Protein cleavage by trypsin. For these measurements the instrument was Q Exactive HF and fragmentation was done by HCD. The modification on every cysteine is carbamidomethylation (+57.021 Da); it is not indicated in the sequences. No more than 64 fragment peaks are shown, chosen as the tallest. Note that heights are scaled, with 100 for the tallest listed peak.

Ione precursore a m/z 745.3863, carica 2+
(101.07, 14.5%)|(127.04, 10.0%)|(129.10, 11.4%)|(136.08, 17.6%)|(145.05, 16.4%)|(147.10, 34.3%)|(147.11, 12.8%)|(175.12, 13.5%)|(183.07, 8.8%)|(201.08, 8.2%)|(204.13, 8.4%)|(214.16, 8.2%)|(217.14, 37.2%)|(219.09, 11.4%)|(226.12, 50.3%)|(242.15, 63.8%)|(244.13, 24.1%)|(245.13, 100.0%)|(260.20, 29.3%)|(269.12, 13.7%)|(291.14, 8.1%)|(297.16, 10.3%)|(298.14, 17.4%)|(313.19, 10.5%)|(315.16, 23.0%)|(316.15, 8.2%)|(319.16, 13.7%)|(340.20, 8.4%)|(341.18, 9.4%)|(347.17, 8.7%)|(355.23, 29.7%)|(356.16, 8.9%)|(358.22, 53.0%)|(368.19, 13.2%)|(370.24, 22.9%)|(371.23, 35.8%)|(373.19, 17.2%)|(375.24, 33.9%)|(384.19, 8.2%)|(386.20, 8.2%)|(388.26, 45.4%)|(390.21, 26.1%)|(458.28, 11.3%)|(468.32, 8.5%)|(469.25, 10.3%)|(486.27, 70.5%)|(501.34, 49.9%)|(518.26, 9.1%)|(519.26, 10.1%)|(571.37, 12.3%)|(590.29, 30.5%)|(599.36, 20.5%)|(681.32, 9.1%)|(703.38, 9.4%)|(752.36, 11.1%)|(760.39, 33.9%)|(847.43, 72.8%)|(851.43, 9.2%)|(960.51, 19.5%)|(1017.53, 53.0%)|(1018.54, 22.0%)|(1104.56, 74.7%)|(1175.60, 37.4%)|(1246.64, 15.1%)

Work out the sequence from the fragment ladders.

For the precursor at m/z 745.3863 in charge state 2+, the neutral mass is 1488.758 Da.

The y ladder begins at 19.018 (water plus a proton) and is read from the C-terminus:
y1 175.12: +156.10 = R
y ion 390.21: +215.09 = a gap, perhaps N + T, or Q + S
y ion 519.26: +129.05 = E
y ion 590.29: +71.03 = A
y ion 703.38: +113.09 = L/I
y ion 760.39: +57.01 = G
y ion 847.43: +87.04 = S
y ion 960.51: +113.08 = L/I
y ion 1017.53: +57.02 = G
y ion 1104.56: +87.03 = S
y ion 1175.60: +71.04 = A
y ion 1246.64: +71.04 = A
Remainder from the last y ion to MH+: 243.13 = a gap, perhaps D + K, or R + S

We read the b series from the N-terminus, starting from a proton (1.007):
b ion 244.13: +243.12 = a gap, perhaps D + K, or R + S
b ion 315.16: +71.03 = A
b ion 386.20: +71.04 = A

The steps fix (243.12 Da)AASGLSGLAE(215.09 Da)R, where a mass stands for residues that they leave open. Mass does not tell L from I, so L stands for either.

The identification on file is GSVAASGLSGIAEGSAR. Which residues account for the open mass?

243.12: GSV, 243.122 by calculation
215.09: GSA, 215.091 by calculation
Its calculated mass is 1488.753 Da, and the precursor gives 1488.758.

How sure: near certain, 99%
Fragment assignments:
y12: 1104.56
y9: 847.43
int VAA: 242.15
y11: 1017.53
b3-H2O: 226.12
y13: 1175.60
int LSGI: 371.23
y8: 760.39
y6: 590.29
y4: 390.21
b3: 244.13
b4: 315.16
y10: 960.51
y14: 1246.64
y1: 175.12
b5-H2O: 368.19
b4-H2O: 297.16
y5: 519.26
y7: 703.38
b5: 386.20